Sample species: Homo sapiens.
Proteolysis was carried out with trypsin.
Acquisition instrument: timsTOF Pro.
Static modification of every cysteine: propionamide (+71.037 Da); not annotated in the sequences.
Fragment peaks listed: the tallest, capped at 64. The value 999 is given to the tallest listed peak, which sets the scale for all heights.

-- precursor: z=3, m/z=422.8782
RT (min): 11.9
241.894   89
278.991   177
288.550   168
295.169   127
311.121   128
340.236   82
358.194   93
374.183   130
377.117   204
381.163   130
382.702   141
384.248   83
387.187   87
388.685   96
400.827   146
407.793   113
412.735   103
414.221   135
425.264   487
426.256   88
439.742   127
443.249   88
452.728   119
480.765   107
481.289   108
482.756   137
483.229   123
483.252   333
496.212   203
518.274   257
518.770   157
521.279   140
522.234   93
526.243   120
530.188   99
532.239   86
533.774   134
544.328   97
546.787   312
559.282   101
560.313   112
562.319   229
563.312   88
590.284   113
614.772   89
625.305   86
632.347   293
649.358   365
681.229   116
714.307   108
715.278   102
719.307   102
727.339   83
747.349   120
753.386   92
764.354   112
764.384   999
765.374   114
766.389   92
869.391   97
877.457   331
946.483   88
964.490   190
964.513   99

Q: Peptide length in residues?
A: 12 residues long.

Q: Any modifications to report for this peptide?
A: No modification to report.

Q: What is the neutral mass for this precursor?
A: It comes to 1265.613 Da, via (m/z − 1.00728) × 3.

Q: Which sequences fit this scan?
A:
#1 SSGASLDSHLHR, 0.99

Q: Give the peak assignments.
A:
374.183,y6-17^2+
382.702,y6^2+
387.187,int(ASLD)
425.264,y3
482.756,y8^2+
518.274,y9^2+
546.787,y10^2+
562.319,y4
649.358,y5
747.349,y6-17
764.384,y6
877.457,y7
946.483,y8-18
964.490,y8

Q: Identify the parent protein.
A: Small G protein signaling modulator 1 (SGSM1, Q2NKQ1), residues 684 to 695.